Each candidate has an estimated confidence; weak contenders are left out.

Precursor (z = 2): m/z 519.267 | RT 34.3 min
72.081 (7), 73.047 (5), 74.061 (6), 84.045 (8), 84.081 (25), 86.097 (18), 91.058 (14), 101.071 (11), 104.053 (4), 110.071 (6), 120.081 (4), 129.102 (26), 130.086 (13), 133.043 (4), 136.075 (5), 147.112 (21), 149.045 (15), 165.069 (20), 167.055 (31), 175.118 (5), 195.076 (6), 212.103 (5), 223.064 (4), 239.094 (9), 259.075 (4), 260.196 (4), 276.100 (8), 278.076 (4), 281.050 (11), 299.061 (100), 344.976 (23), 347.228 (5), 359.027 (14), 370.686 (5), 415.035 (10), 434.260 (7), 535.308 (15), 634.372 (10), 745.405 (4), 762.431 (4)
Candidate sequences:
* QM(+15.99)QVSLTSK - confident, 98%
Intensity explained: 38% | Cleavages seen: 4 of 8 | Neutral mass: 1036.519 Da
Ion assignments: y1-H2O at 129.102 | K-NH3 immonium at 84.081 | y1 at 147.112 | L/I immonium at 86.097 | y5 at 535.308 | y1-NH3 at 130.086 | a1 at 101.071 | y6 at 634.372 | Q-NH3 immonium at 84.045 | b2 at 276.100 | V immonium at 72.081 | T immonium at 74.061 | b2-CH4SO at 212.103 | y7-NH3 at 745.405 | y7 at 762.431 | b2-NH3 at 259.075 | M immonium at 104.053

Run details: Taxonomy: Homo sapiens. Sample conditions: material: cartilage tissue; clinical group: osteoarthritis; extract: tryptic peptide digest. The protease here was trypsin. Measured on Q Exactive (HCD).